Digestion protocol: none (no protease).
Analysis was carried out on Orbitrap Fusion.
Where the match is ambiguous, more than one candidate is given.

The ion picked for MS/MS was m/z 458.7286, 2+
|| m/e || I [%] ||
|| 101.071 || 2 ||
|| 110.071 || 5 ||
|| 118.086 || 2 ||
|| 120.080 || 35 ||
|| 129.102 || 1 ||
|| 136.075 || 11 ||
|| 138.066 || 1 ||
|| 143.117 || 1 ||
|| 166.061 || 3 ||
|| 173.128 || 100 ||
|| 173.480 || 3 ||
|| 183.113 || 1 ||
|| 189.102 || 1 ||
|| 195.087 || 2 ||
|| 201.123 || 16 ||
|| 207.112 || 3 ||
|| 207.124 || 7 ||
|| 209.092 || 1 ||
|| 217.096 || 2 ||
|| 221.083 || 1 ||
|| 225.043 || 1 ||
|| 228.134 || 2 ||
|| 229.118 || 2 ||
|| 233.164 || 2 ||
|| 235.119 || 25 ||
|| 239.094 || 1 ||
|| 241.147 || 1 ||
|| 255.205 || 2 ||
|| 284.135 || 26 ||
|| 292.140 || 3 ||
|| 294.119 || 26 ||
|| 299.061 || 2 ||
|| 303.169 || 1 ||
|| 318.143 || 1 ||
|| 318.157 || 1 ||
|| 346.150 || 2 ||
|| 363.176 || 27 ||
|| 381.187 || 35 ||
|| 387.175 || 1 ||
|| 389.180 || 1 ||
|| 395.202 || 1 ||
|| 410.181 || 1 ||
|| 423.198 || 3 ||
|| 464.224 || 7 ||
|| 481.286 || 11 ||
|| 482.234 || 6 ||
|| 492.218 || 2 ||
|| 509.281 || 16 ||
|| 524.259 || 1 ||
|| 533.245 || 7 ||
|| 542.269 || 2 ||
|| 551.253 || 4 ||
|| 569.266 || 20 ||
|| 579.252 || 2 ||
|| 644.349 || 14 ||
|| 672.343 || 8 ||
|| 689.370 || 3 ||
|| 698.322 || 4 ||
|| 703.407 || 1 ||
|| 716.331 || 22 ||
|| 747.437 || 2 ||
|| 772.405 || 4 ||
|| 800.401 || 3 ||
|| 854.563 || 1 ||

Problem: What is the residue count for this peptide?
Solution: 9 amino acid residues.

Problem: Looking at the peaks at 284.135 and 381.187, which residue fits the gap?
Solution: It works out to 97.052, which fits proline (P) (residue mass 97.053).

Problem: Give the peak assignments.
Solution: 284.135 -> y3 | 381.187 -> y4 | 482.234 -> y5 | 569.266 -> y6 | 716.331 -> y7 | 201.123 -> b2 | 363.176 -> y4-H2O | 464.224 -> y5-H2O | 551.253 -> y6-H2O | 698.322 -> y7-H2O | 183.113 -> b2-H2O | 173.128 -> a2 | 195.087 -> int(HG) | 207.124 -> int(PH-CO) | 235.119 -> int(PH) | 292.140 -> int(PHG) | 423.198 -> int(STPH) | 110.071 -> imm. H | 120.080 -> imm. F

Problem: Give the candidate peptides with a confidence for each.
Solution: SLFSTPHGA (confident)

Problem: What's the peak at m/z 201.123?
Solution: The ion observed at m/z 201.123 is b2. It represents the first 2 residues (SL), charge 1+.

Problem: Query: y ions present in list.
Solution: y3, y4, y5, y6 and y7.